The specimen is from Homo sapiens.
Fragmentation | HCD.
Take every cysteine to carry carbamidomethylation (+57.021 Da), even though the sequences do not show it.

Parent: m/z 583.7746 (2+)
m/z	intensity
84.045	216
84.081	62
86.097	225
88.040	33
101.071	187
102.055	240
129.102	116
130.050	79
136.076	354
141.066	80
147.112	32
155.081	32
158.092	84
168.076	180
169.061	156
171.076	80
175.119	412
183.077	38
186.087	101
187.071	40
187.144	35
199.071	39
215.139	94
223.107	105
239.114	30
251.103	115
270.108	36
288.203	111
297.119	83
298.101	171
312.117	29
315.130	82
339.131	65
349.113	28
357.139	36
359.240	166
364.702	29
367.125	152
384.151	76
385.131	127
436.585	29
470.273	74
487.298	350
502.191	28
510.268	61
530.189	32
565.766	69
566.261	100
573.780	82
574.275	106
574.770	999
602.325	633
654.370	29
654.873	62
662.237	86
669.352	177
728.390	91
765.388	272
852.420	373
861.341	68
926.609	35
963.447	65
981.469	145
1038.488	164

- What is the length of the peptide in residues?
  The peptide has 10 residues.

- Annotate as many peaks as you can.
  y1 = 175.119 | y2 = 288.203 | y3 = 359.240 | y4 = 487.298 | y5 = 602.325 | y6 = 765.388 | y7 = 852.420 | y8 = 981.469 | y9 = 1038.488 | b2 = 186.087 | b3 = 315.130 | y4-NH3 = 470.273 | y8-H2O = 963.447 | b2-H2O = 168.076 | b2-NH3 = 169.061 | b3-H2O = 297.119 | b3-NH3 = 298.101 | b4-H2O = 384.151 | b4-NH3 = 385.131 | b6-H2O = 662.237 | b8-H2O = 861.341 | a1 = 101.071 | a2 = 158.092 | prec-H2O++ = 574.770 | GE internal = 187.071 | SY-CO internal = 223.107 | SY internal = 251.103 | immonium E-H2O = 84.045 | immonium L/I = 86.097 | immonium D = 88.040 | immonium E = 102.055 | immonium Y = 136.076

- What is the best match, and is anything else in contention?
  QGESYDQAIR (prob. 0.99)

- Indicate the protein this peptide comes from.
  Transcription elongation factor SPT6 (SUPT6H, Q7KZ85), residues 1180 to 1189.

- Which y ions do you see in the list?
  y1, y2, y3, y4, y5, y6, y7, y8 and y9.

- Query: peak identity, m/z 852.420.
  m/z 852.420 corresponds to y7, i.e. the last 7 residues (SYDQAIR), charge 1+.